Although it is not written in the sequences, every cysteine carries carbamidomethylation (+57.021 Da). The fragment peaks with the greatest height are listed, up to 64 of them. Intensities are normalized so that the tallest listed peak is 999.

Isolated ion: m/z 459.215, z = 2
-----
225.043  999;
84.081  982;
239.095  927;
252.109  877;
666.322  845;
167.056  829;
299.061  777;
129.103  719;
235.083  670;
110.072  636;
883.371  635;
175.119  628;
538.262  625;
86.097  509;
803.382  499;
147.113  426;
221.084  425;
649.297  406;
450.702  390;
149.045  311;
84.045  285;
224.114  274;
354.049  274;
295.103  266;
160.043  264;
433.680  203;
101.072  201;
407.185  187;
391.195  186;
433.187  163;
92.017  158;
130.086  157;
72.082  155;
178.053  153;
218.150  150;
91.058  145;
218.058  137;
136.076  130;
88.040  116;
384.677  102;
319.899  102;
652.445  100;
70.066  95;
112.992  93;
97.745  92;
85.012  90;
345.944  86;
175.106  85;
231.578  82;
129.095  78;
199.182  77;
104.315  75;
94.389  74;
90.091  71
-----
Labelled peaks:
252.109	b2
666.322	y5
235.083	b2-17
110.072	H immonium
175.119	y1
538.262	y4
803.382	y6
649.297	y5-17
450.702	precursor-17^2+
84.045	Q-17 immonium
224.114	a2
101.072	Q immonium
391.195	y3
88.040	D immonium
Best match: NHQFTDR
Confidence in the match: 99%
Elemental formula: C38H56N14O13 | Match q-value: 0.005 | Observed mass: 916.415 Da | Cleavage: one end was not made by the enzyme

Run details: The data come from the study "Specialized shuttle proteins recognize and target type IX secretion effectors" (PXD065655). Sample from Flavobacterium johnsoniae. The sample: strain: CJ1827 (streptomycin-resistant derivative of ATCC 17061); material: cell lysate; medium: Casitone Yeast Extract (CYE); extract: anti-GFP co-immunoprecipitation after DSSO cross-linking. Digested with trypsin. MS used: Q Exactive Plus. Note that fragments of known charge are reported as if singly charged.